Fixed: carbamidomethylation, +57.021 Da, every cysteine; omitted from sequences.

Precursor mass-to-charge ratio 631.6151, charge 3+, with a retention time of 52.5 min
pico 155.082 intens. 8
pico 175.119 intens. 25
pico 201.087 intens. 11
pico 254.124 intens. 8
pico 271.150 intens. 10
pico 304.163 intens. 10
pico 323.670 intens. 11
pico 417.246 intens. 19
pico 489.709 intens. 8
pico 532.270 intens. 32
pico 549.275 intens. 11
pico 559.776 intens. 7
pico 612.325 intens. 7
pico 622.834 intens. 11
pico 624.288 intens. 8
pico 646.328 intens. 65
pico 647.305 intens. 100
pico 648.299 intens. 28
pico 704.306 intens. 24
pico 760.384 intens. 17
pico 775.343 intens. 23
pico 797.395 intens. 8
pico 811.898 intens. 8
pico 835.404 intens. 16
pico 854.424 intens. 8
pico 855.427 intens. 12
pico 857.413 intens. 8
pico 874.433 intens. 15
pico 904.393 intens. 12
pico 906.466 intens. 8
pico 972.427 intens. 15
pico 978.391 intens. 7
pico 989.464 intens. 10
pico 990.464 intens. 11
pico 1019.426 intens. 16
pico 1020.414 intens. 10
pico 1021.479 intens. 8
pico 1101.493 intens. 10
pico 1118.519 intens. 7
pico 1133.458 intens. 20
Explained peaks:
| m/z | ion |
|---|---|
| 175.119 | y1 |
| 201.087 | internal EA |
| 304.163 | y2 |
| 417.246 | y3 |
| 532.270 | y4 |
| 647.305 | y5 |
| 704.306 | b6 |
| 760.384 | y6 |
| 775.343 | b7 |
| 857.413 | y7-NH3 |
| 874.433 | y7 |
| 904.393 | b8 |
| 972.427 | y8-NH3 |
| 989.464 | y8 |
| 990.464 | y8 13C |
| 1019.426 | b9 |
| 1133.458 | b10 |
Proposed sequence: KETESEAEDNLDDLER
Reliability: confident
Mods: none; Theoretical neutral mass: 1891.8283 Da; Explained intensity: 56%; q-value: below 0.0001; Measured neutral mass: 1891.823 Da; Residues the ladder does not order: K1-E6

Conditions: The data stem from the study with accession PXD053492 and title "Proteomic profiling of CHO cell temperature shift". The sample derives from Cricetulus griseus. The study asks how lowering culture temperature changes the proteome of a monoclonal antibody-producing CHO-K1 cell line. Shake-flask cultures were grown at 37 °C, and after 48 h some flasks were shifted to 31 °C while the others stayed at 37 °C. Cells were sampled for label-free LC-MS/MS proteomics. The digestion used trypsin. The instrument was Orbitrap Eclipse, and the fragmentation method was HCD.